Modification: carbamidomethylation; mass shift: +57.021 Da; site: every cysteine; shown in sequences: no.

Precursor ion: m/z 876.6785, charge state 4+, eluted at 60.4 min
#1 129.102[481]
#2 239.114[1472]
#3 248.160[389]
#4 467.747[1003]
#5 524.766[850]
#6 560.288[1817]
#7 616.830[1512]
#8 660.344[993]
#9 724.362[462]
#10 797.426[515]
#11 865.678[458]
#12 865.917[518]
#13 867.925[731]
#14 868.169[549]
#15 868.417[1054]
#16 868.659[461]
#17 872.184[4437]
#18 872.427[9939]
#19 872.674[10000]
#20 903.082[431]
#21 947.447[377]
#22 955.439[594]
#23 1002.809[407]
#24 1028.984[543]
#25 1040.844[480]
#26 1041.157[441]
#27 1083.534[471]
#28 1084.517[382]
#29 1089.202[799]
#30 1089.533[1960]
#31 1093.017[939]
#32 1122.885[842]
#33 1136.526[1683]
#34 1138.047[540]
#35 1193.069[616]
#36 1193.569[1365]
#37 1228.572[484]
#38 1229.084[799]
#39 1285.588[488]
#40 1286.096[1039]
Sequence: HTFIANLHNALSGATTEDLDEAVKFSEQSETK 90%
Modifications: none | Precursor error: -0.1 ppm | Cleavages seen: 13 of 31 | Source protein: Elongator complex protein 3 (elp3, O14023) | Location: 180-211 | Precursor neutral mass: 3502.685 Da | Order not shown by the fragments: F3-L7, G13-A14, T15-D18, L19-V23, F25-E30, T31-K32
Interpreted peaks: y2 248.160; y8 955.439; y9 1083.534; y18²⁺ 1028.984; y20²⁺ 1093.017; y21²⁺ 1136.526; y22²⁺ 1193.069; y23²⁺ 1228.572; y24²⁺ 1285.588; y25³⁺ 903.082; y30³⁺ 1089.202; y31³⁺ 1122.885; b2 239.114; b7 797.426; b8²⁺ 467.747; b9²⁺ 524.766; b10²⁺ 560.288; b11²⁺ 616.830; b12²⁺ 660.344; b14²⁺ 724.362; b18²⁺ 947.447; y1-H2O 129.102; precursor-H2O⁴⁺ 872.184; precursor-NH3⁴⁺ 872.427; precursor-NH3⁴⁺ iso1 872.674; y30³⁺ iso1 1089.533; y22²⁺ iso1 1193.569; y23²⁺ iso1 1229.084; y24²⁺ iso1 1286.096

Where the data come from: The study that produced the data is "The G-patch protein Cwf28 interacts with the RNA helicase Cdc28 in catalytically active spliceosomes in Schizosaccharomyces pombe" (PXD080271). Sample: Schizosaccharomyces pombe. Experimental condition: strain: h- cwf28-TAP::KanMX4; genotype: Cwf28 C-terminally TAP-tagged; material: tandem affinity purification eluate from cells; treatment: bait: Cwf28-TAP; medium: YE + 5S, 32 °C; extract: tandem affinity purification, tryptic digest. Enzyme: trypsin. Instrument = LTQ Orbitrap Elite; fragmentation = HCD.